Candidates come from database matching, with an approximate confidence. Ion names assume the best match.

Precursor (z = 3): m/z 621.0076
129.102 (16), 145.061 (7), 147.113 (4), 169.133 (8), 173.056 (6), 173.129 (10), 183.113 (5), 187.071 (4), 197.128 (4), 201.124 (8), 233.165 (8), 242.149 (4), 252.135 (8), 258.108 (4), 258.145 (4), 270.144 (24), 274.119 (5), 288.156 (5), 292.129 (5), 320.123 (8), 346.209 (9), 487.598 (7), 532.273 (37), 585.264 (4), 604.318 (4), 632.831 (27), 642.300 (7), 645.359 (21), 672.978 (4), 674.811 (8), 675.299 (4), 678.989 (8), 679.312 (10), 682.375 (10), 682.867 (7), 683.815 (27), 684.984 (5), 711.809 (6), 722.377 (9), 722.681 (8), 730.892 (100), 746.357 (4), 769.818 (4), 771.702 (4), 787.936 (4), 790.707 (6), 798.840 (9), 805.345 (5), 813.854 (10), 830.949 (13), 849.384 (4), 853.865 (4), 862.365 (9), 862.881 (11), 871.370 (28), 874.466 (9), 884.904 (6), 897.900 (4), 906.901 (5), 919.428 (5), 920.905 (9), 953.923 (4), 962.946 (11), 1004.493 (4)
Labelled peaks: y10++ (604.318), y11++ +G (632.831), y13++ +PV (730.892), y15++ +SL (830.949), y16++ +S (874.466), b2 +LS (201.124), b3 +S (288.156), y13-NH3++ (722.377), b2-H2O (183.113), b3-H2O (270.144), a2 (173.129)
Peptide call: LSSLPVGPSFLGFRNNR (prob. 0.90)
Mods: none
Formula: C84H133N25O23
Monoisotopic mass: 1860.0006 Da
Precursor error: +0.2 ppm
Backbone bonds with an ion: 6 of 16
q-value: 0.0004
Protein match: Constitutive coactivator of PPAR-gamma-like protein 2 (Fam120c, Q8C3F2)
Position in protein: 405-421
Species: Mus musculus
Measured neutral mass: 1860.001 Da
Stretches of unproven order: P5-V6, P8-R17

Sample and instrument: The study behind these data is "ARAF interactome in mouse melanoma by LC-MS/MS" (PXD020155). The sample was taken from Mus musculus. Recorded for this sample: strain: NRAS-mutated mouse melanoma cells; material: cultured melanoma cells; medium: HAM F-12 with 10% fetal bovine serum; extract: anti-ARAF immunoprecipitation, on-bead tryptic digest. Proteins were proteolysed with trypsin. Acquired on Q Exactive HF-X with HCD.